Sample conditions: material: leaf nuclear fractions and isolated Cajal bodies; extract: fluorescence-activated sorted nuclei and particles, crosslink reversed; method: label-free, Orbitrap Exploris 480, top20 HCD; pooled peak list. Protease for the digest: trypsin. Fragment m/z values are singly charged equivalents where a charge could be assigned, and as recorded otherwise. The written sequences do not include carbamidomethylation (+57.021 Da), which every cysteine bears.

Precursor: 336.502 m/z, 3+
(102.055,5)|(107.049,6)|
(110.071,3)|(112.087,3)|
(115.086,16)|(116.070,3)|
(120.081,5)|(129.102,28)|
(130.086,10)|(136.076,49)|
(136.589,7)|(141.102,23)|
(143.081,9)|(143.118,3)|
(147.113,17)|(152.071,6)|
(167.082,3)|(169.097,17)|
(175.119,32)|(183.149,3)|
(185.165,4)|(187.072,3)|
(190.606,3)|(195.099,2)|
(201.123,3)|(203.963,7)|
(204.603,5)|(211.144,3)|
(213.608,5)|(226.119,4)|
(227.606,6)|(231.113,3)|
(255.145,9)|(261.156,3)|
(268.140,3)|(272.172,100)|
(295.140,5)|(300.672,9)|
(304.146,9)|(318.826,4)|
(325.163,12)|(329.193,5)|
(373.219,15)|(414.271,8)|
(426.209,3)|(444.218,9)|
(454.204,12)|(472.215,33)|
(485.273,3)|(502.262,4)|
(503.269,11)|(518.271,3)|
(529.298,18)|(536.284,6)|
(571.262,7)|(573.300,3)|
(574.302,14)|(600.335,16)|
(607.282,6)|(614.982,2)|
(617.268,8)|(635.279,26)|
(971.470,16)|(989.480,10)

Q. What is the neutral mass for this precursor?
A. That works out to 1006.484 Da: (m/z − 1.00728) × 3.

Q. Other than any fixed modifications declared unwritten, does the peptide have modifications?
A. No, none to report.

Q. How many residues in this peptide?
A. Residue count: 8.

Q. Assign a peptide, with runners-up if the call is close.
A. ERGEYTPR - almost certain

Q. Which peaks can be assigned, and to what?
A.
  272.172 y2
  136.076 Y immonium
  472.215 b4
  175.119 y1
  635.279 b5
  373.219 y3
  454.204 b4-H2O
  325.163 b3-H2O
  255.145 y2-NH3
  444.218 a4
  617.268 b5-H2O
  136.589 y2++
  607.282 a5
  227.606 b4-H2O++
  536.284 y4
  102.055 a1
  112.087 R-NH3 immonium
  268.140 b2-H2O
  187.072 internal GE
  518.271 y4-H2O